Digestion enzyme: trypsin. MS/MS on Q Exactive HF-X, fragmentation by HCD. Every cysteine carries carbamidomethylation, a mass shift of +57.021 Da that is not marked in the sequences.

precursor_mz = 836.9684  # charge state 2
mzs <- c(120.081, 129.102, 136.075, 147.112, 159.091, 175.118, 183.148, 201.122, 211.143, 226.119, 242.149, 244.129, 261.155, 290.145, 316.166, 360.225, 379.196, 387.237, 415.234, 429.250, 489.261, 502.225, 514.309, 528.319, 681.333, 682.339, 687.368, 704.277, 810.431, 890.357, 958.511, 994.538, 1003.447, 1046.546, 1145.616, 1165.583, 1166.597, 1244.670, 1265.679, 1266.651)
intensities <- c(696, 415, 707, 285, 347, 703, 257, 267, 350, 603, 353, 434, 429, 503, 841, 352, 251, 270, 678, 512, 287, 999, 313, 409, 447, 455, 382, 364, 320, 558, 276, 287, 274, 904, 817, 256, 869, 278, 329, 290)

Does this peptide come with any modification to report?
No.

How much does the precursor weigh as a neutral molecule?
First m/z − 1.00728, then × 2: 1671.922 Da.

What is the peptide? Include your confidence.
{"IPFAVVGSNTVVEVGGK": "confident"}

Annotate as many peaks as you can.
F immonium 120.081
y1-H2O+ 129.102
y1+ 147.112
a2+ 183.148
b2+ 211.143
y3-NH3+ 244.129
y3+ 261.155
internal PFA 316.166
y4+ 360.225
internal PFAV 415.234
b4+ 429.250
y5+ 489.261
b5+ 528.319
y11+ 1046.546
y12+ 1145.616
y13+ 1244.670

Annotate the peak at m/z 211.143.
The signal at m/z 211.143 is annotated b2+: the first 2 residues (IP), charge 1+.

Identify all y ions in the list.
y1, y3, y4, y5, y11, y12 and y13.